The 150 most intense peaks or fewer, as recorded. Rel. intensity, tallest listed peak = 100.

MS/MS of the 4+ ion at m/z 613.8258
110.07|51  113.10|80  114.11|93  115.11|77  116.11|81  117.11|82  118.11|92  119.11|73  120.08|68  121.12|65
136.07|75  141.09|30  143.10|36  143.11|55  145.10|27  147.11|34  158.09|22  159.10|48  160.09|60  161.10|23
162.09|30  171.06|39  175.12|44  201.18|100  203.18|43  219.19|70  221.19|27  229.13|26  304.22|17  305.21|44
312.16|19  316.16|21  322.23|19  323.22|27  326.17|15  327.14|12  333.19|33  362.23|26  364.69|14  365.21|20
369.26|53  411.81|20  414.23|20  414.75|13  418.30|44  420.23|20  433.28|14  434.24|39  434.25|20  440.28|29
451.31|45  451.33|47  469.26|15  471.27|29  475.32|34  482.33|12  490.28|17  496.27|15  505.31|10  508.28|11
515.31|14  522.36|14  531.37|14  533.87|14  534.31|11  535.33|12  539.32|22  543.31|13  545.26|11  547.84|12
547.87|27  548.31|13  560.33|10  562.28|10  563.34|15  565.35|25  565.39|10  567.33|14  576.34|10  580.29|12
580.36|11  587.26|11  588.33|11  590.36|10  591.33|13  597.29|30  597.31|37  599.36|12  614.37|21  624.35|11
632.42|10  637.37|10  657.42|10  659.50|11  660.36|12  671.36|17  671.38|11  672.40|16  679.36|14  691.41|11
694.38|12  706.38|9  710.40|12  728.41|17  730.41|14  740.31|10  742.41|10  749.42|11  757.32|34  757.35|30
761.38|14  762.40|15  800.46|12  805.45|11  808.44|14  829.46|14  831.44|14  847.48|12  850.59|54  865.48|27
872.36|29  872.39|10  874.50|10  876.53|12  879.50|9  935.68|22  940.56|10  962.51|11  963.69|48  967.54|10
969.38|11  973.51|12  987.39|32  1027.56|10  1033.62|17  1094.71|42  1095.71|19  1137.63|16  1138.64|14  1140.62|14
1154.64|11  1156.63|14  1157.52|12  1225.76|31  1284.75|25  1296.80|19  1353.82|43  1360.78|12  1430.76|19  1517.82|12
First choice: [+304.2054]-K[+304.2054]LLMMAGIDNC[+57.0215]YTSAR
Reliability: confident, 98%
PTMs: an iTRAQ 8-plex tag on the N-terminus, an iTRAQ 8-plex tag on K1 and carbamidomethylation on C11 | Molecular formula: C91[13C]14H178N28[15N]2O30S3 | Error: -6.4 ppm | Intensity explained: 35% | Backbone bonds with an ion: 12 of 15 | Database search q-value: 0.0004 | Organism: Mus musculus
Fragment matches: 114.11 (reporter); 118.11 (reporter); 117.11 (reporter); 116.11 (reporter); 113.10 (reporter); 115.11 (reporter); 136.07 (Y immonium); 119.11 (reporter); 121.12 (reporter); 850.59 (b2); 369.26 (b1++); 963.69 (b3); 175.12 (y1); 1353.82 (b7); 1094.71 (b4); 434.24 (y4); 757.32 (y6); 333.19 (y3); 1225.76 (b5); 597.29 (y5); 547.87 (b4++); 229.13 (y2-NH3); 935.68 (a3); 316.16 (y3-NH3); 1296.80 (b6); 1095.71 (b4 isotope); 969.38 (y8-NH3); 740.31 (y6-NH3)

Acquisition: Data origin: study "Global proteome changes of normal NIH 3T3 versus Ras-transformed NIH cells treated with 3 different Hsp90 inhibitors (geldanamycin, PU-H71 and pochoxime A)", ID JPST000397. In terms of species, the sample is from Mus musculus. Experimental condition: material: cultured fibroblast cells; time: 24 h treatment; medium: DMEM with 10% fetal bovine serum; mixed in run: normal NIH-3T3 and Ras-transformed NIH-3T3 cells treated with vehicle (DMSO), geldanamycin, PU-H71 or pochoxime A. The protease here was trypsin. These spectra were measured on TripleTOF 5600.